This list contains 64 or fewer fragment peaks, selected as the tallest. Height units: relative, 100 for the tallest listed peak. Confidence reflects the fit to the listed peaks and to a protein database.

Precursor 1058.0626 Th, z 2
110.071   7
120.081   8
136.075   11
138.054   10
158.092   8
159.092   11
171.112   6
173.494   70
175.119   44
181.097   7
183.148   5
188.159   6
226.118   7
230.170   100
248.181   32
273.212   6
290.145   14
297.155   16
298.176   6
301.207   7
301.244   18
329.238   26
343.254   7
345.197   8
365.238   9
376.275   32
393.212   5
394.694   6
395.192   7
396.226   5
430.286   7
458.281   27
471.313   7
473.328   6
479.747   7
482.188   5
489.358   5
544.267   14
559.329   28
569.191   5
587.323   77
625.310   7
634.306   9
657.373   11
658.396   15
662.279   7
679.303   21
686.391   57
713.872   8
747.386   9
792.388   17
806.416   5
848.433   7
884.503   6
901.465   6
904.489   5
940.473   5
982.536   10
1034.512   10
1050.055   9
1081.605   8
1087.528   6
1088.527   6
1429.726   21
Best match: [TMT6plex]-VEEVPAQVLELPYEDR (prob. 99%)
Calculated mass: 2114.1098 Da
Intensity explained: 57%
Neutral mass: 2114.111 Da
Order not fixed by the main ion series: P5-Q7, L9-E10, P12-E14
Peak annotations:
| m/z | ion |
|---|---|
| 136.075 | immonium Y |
| 158.092 | y1-NH3 |
| 175.119 | y1 |
| 230.170 | tag ion |
| 290.145 | y2 |
| 297.155 | internal PAQ |
| 301.244 | a1 |
| 329.238 | b1 |
| 396.226 | internal VPAQ |
| 430.286 | a2 |
| 458.281 | b2 |
| 559.329 | a3 |
| 587.323 | b3 |
| 658.396 | a4 |
| 662.279 | y5-NH3 |
| 679.303 | y5 |
| 686.391 | b4 |
| 792.388 | y6 |
| 982.536 | b7 |
| 1034.512 | y8 |
| 1081.605 | b8 |
| 1429.726 | y12 |

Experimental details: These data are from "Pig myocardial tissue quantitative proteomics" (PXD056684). The sample was taken from Sus scrofa domesticus. Conditions of this sample: strain: Large White; material: myocardial tissue. Proteins were proteolysed with trypsin. Instrument = Orbitrap Fusion; fragmentation = HCD.